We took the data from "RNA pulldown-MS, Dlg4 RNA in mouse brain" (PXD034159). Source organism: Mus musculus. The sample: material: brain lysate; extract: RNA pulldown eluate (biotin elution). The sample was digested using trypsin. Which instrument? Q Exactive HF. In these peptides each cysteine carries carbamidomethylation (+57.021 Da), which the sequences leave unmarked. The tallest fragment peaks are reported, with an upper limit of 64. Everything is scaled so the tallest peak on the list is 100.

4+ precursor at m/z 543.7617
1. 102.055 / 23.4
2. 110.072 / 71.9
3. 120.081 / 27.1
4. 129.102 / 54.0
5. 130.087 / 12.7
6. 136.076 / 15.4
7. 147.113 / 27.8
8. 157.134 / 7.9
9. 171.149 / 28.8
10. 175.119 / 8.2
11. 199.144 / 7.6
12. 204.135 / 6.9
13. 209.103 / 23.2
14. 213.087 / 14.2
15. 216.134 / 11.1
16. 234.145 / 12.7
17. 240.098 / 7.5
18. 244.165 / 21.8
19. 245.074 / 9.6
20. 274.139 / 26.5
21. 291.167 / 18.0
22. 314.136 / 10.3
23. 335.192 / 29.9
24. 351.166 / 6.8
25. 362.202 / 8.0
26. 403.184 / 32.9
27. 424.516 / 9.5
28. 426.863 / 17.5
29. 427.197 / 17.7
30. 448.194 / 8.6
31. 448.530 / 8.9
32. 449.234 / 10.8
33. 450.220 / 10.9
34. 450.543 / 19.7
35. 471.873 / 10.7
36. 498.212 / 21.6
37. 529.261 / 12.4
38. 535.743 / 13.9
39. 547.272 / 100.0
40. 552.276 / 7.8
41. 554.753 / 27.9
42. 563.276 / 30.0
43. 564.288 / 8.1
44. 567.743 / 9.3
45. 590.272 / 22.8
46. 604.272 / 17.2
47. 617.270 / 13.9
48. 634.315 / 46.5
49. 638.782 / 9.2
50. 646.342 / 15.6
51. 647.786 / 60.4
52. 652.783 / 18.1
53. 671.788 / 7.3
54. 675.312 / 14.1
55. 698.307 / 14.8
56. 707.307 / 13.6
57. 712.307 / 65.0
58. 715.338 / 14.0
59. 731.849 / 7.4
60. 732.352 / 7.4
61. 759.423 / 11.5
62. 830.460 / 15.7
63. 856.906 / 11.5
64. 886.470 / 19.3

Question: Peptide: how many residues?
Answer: Length: 20 residues.

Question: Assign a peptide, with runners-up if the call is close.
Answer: M(+15.99)PSKPGEDFEHAALVPDTSK
Conf.: 0.99

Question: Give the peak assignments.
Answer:
* 102.055 = Imm-E
* 110.072 = Imm-H
* 120.081 = Imm-F
* 129.102 = y1-H2O
* 130.087 = y1-NH3
* 147.113 = y1
* 216.134 = y2-H2O
* 234.145 = y2
* 274.139 = y5++
* 314.136 = int(PDT)
* 335.192 = y3
* 424.516 = b11+++
* 448.194 = b12+++
* 448.530 = b12+++ isotope
* 450.220 = y4
* 471.873 = b13+++
* 529.261 = y5-H2O
* 547.272 = y5
* 567.743 = b10++
* 646.342 = y6
* 671.788 = b12++
* 698.307 = b13-H2O++
* 707.307 = b13++
* 759.423 = y7
* 830.460 = y8
* 856.906 = y16++
Probable second peptide in the scan: HAEQERDELADEIANSASGK, charge 4, m/z 543.26; its peaks: y2 204.135, b2 209.103, y3 291.167, y4 362.202, y5 449.234, y6 563.276, y7 634.315